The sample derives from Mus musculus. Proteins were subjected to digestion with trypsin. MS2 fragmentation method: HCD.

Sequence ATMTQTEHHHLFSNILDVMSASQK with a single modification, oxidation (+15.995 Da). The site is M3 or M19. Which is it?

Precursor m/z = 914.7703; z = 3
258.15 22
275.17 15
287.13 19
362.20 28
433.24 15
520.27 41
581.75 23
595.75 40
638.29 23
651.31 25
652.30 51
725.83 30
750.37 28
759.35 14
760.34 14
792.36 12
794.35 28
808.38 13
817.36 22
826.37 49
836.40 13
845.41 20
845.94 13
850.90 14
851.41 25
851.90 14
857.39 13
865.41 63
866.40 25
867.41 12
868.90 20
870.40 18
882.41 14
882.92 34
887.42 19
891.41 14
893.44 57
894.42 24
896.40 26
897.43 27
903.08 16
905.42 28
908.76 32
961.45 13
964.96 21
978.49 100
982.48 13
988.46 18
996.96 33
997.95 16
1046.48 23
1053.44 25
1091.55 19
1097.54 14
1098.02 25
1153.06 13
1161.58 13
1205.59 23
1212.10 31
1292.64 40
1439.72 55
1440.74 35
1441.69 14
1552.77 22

There is a fit between y8 at 865.41, y9 at 978.49 and y13 at 1439.72 and M3, and none between y8 at 865.41, y9 at 978.49 and y13 at 1439.72 and M19. The answer is M3, corresponding to ATM[Oxidation]TQTEHHHLFSNILDVMSASQK.

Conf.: confident, 99%
What each peak is:
ion	m/z
y9	978.49
y8	865.41
precursor-CH4SO+++	893.44
y13	1439.72
b11++	652.30
b14++	826.37
y5	520.27
b10++	595.75
y12	1292.64
b15++	882.92
b17++	996.96
precursor-H2O+++	908.76
y21++	1212.10
b12++	725.83
y7	750.37
y3	362.20
y6	651.31
b9	1053.44
b18++	1046.48
y2-NH3	258.15
b14-H2O++	817.36
internal-ASQ	287.13
b17-NH3++	988.46
y4	433.24
y2	275.17
y19++	1097.54
b13-H2O++	760.34
y20++	1161.58
y17++	982.48
y20-NH3++	1153.06
y9-NH3	961.45